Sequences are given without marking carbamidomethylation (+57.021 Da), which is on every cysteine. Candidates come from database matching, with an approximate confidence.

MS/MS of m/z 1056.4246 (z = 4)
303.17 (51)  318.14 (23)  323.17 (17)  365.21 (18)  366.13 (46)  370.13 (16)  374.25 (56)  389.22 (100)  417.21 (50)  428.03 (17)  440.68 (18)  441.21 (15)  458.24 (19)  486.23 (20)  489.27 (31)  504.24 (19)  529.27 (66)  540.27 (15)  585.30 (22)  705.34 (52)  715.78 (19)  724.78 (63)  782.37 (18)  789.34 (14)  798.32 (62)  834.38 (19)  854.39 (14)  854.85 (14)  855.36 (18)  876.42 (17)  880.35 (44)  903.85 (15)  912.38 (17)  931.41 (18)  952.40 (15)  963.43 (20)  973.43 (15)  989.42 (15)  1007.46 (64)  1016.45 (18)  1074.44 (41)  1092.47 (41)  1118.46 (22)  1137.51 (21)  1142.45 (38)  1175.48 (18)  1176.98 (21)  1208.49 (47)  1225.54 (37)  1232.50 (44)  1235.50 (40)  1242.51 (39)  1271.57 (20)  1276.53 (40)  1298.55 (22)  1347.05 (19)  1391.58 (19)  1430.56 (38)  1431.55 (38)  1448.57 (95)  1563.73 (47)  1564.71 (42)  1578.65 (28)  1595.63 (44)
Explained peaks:
- 318.14: b3
- 374.25: y3
- 389.22: a4
- 417.21: b4
- 486.23: b5-H2O
- 489.27: y4
- 504.24: b5
- 585.30: b6-H2O
- 705.34: y6
- 724.78: y13-H3PO4++
- 798.32: y14-H3PO4++
- 834.38: y7
- 854.85: y15-H3PO4++
- 855.36: y15-H3PO4++ isotope
- 903.85: y15++
- 963.43: y8
- 1092.47: y9
- 1142.45: b23-H2O++
- 1431.55: y25-H2O++
- 1448.57: y13-H3PO4
- 1595.63: y14-H3PO4
Suggested sequence: YGPVSVADTTGS[+79.9663]GAADAKDDDDIDLFGS[+79.9663]DDEEESEDAKR (0.40) or YGPVSVADT[+79.9663]TGSGAADAKDDDDIDLFGS[+79.9663]DDEEESEDAKR (0.25) or YGPVSVADTT[+79.9663]GSGAADAKDDDDIDLFGS[+79.9663]DDEEESEDAKR (0.20)
The doubt is over which residue is modified.
Protein match: Elongation factor 1-beta (Eef1b2, A6IPG1)
Protein positions: 79-117
Organism: Rattus norvegicus
Precursor neutral mass: 4221.669 Da

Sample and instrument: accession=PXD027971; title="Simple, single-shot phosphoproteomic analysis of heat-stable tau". The study's record names Macaca mulatta and Rattus norvegicus. Protease for the digest: trypsin. What were the spectra measured on? Q Exactive.